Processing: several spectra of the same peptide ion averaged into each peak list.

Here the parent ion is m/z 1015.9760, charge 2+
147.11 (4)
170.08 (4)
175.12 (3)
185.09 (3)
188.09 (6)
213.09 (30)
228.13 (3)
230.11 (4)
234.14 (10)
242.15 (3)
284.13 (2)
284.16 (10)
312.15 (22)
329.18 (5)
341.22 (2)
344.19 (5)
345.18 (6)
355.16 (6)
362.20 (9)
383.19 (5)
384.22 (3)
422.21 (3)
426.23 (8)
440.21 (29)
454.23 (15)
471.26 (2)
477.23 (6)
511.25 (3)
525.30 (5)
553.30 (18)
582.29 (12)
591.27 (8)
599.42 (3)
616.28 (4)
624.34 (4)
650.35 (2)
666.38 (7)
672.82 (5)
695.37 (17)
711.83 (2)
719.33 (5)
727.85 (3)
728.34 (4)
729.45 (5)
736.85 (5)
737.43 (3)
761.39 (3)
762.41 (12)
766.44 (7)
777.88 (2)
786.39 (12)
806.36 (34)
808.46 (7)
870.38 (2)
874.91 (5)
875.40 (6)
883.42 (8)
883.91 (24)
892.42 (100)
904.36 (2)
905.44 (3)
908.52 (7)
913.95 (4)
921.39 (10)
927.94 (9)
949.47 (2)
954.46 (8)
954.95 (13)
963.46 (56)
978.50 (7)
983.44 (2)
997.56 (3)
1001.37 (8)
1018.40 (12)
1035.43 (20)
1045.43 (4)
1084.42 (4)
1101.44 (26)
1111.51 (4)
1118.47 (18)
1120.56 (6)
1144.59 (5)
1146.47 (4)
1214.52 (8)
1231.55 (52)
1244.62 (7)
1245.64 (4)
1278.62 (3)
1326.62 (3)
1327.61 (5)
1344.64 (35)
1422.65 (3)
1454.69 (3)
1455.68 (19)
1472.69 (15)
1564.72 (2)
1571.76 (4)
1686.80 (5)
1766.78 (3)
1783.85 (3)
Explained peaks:
y1 +K 147.11
y2 +S 234.14
y3 +Q 362.20
y4 +D 477.23
y5 +N 591.27
y6 +Q 719.33
y7 +S 806.36
y8 +D 921.39
y9 +N 1035.43
b4 355.16
b5 +V 454.23
b6 +Q 582.29
b7 +L 695.37
b8 +L 808.46
y3-H2O 344.19
y3-NH3 345.18
y8-NH3 904.36
y9-NH3 1018.40
b13-H2O 1422.65
a5 426.23
int APD 284.13
int PDV 312.15
int VQL 341.22
int APDV 383.19
int PDVQ 440.21
int PDVQL 553.30
int PDVQLL 666.38
Peptide matches:
1. AAPDVQLLM(cam)NDSQNDQSK [0.99]
Modified residues: carbamidomethylation on M9
Molecular formula: C82H135N25O33S
Share of listed intensity explained: 30%
Species: Escherichia coli

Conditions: Taxon: Escherichia coli. Fragmented using HCD.